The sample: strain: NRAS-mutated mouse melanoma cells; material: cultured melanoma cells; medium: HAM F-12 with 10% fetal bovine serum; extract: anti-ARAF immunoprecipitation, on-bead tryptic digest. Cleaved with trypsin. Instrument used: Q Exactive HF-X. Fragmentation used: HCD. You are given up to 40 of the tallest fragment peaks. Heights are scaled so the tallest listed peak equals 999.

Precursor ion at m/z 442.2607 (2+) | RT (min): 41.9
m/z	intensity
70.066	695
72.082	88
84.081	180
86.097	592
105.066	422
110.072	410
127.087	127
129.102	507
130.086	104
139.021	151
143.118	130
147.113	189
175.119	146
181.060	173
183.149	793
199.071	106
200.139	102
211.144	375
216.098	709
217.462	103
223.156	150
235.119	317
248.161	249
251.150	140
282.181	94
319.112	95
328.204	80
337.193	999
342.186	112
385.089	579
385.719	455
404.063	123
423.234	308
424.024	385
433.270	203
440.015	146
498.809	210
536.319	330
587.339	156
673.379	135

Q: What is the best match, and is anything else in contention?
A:
* LPHLFTR (99%)

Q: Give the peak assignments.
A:
- y1 +R, 175.119
- y3 +FT, 423.234
- y4 +L, 536.319
- y5 +H, 673.379
- y5²⁺, 337.193
- y6²⁺ +P, 385.719
- b2 +LP, 211.144
- a2, 183.149
- internal HL-CO, 223.156
- internal PH, 235.119
- internal HL, 251.150
- immonium P, 70.066
- immonium L/I, 86.097
- immonium H, 110.072

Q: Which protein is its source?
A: HECT domain E3 ubiquitin protein ligase 4 (Hectd4, E9Q2E4), residues 2883 to 2889.

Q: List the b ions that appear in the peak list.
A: b2.